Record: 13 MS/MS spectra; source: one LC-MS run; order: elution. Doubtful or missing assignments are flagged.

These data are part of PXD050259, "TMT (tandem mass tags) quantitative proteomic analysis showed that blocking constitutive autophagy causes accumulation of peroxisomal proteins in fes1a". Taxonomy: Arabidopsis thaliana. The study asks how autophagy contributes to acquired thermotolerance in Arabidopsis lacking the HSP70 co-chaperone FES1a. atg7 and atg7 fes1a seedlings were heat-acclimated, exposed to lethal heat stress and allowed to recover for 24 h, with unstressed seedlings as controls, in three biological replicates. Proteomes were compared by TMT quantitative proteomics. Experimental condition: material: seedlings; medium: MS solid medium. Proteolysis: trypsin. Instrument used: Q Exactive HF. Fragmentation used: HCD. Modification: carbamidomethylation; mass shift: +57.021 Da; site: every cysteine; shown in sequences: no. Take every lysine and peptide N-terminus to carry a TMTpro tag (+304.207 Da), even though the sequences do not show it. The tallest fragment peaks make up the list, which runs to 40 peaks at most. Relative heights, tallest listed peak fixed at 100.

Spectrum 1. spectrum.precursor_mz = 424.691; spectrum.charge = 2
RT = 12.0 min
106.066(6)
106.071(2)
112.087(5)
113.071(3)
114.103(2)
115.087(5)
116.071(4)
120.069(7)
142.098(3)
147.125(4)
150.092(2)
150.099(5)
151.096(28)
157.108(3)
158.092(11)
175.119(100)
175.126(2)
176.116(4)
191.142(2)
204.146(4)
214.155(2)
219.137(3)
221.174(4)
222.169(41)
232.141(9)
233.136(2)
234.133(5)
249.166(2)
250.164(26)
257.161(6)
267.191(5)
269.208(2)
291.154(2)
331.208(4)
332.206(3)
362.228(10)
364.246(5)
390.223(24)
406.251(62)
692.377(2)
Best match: unassigned

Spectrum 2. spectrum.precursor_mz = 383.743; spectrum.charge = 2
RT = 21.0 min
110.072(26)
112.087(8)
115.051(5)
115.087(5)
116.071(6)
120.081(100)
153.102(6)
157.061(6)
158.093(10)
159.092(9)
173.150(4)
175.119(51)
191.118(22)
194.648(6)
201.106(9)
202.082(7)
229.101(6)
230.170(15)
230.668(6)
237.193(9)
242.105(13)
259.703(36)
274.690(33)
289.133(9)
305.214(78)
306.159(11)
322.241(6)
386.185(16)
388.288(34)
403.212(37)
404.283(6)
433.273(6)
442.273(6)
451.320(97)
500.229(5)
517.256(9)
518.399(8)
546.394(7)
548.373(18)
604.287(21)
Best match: no reliable match

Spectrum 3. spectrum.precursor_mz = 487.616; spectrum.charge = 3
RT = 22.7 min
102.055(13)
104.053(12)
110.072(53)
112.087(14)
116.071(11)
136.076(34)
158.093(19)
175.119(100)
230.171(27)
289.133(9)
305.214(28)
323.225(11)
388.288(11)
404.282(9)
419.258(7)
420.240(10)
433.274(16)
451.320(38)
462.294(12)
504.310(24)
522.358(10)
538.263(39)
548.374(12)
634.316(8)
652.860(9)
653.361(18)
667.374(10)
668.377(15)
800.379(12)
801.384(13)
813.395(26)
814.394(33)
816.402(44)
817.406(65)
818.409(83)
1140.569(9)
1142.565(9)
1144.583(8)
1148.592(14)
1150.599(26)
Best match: unknown

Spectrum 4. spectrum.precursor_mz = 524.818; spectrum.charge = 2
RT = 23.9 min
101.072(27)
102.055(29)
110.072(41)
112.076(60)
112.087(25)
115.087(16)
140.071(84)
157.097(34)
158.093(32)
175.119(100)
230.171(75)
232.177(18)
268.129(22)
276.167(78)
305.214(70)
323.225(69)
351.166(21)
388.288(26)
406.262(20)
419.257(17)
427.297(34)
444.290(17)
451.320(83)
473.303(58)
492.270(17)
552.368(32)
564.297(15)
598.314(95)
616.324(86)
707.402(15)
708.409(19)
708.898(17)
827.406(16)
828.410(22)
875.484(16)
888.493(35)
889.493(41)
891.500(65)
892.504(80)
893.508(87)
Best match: unidentified

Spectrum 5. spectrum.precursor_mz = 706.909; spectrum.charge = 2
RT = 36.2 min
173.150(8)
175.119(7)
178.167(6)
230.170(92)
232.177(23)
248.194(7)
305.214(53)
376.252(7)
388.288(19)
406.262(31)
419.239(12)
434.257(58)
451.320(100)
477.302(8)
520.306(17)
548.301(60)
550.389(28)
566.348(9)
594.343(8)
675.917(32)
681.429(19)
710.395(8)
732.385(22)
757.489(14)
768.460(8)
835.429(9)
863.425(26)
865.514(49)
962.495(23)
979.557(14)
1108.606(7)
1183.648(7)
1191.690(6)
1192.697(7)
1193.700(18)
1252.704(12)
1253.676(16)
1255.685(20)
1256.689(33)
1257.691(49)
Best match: ENPSMVK
Assignment confidence: 95%
Also possible: -
Molecular formula: C49[13C]14H107N11[15N]4O18S
Identified fragments: 451.320 y1, 550.389 y2, 681.429 y3, 768.460 y4, 865.514 y5, 979.557 y6, 434.257 b1, 548.301 b2, 732.385 b4, 863.425 b5, 962.495 b6, 406.262 a1, 520.306 a2, 835.429 a5, 305.214 tag ion

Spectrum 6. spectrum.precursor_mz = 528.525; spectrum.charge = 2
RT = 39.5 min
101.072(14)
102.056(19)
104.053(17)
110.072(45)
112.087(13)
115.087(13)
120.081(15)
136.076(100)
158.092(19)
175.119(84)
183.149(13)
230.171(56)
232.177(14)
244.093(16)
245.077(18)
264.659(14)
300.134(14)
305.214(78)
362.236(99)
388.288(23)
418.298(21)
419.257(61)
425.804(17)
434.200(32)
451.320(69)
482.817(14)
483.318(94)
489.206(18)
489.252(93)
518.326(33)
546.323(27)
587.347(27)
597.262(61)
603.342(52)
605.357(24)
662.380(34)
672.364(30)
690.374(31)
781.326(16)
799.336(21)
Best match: none found

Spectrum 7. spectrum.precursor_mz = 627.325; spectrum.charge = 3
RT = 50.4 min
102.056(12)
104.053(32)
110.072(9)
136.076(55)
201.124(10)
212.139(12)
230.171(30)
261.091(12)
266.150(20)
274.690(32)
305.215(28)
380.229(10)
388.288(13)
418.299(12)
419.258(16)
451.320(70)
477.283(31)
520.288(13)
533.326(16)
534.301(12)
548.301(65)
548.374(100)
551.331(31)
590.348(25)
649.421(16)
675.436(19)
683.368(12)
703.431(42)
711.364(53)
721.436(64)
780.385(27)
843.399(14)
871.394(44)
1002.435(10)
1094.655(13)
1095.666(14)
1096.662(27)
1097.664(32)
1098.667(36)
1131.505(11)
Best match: no reliable match

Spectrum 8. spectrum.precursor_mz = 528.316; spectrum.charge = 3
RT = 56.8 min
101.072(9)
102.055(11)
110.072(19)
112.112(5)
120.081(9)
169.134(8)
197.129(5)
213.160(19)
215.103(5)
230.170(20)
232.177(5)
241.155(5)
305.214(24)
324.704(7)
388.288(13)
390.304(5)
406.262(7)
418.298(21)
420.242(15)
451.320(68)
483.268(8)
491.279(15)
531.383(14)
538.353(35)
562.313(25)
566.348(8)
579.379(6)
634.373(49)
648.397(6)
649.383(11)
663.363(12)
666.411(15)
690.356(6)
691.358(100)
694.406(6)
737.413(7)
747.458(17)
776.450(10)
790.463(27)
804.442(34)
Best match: DAAELIQSK
Assignment confidence: 99%
Also possible: -
Molecular formula: C57[13C]14H121N13[15N]4O22
Identified fragments: 451.320 y1, 538.353 y2, 666.411 y3, 420.242 b1, 491.279 b2, 562.313 b3, 691.358 b4, 804.442 b5, 648.397 y3-H2O, 649.383 y3-NH3, 324.704 y3-H2O++, 663.363 a4, 776.450 a5, 101.072 Imm-Q, 102.055 Imm-E, 305.214 tag ion

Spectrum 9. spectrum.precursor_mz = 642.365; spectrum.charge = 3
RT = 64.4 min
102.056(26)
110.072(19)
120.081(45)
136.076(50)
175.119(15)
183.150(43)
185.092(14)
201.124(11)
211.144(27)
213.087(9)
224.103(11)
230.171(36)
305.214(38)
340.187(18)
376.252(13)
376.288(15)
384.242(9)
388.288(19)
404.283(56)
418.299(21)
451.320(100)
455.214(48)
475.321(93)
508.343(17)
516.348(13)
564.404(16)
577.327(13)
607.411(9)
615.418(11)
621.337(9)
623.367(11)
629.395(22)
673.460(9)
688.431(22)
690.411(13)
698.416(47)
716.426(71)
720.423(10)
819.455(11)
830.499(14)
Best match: ANSLSGSLPDDLK
Assignment confidence: 70%
Also possible: -
Identified fragments: 451.320 y1, 564.404 y2, 376.252 b1, 577.327 b3, 690.411 b4, 305.214 tag ion

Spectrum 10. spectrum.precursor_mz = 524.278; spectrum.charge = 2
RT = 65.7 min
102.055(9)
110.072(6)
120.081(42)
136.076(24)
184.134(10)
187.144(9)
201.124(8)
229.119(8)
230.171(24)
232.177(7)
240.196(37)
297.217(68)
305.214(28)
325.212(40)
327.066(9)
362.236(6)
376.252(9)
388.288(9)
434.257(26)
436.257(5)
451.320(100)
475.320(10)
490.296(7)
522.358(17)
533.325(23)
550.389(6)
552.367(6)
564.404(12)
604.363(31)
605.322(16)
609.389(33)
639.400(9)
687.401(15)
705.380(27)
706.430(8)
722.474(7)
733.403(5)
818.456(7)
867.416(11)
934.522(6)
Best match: no peptide assigned

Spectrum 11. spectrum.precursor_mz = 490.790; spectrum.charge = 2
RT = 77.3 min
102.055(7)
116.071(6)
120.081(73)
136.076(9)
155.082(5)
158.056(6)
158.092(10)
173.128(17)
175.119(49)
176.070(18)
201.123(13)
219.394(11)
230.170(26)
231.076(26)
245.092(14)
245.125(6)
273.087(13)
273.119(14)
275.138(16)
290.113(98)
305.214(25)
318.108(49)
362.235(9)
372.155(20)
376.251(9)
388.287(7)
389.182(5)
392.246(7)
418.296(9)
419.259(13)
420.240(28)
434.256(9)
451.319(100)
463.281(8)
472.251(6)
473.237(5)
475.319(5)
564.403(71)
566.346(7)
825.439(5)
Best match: no reliable match

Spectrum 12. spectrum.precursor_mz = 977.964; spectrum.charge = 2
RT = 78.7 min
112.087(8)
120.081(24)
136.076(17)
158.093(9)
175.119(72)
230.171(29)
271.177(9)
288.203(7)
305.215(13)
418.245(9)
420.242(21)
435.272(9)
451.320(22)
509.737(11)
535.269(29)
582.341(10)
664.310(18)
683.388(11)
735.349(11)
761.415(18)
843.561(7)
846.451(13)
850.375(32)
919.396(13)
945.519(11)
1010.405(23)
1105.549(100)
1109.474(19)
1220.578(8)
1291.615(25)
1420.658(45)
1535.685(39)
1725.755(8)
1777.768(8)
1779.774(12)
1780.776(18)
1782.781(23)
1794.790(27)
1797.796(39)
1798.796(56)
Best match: unidentified

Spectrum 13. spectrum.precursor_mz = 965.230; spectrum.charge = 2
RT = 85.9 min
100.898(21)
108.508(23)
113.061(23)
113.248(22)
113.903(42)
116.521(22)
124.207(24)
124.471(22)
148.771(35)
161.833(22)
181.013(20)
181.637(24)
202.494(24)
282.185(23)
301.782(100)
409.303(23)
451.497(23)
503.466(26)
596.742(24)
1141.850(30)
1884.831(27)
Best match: unassigned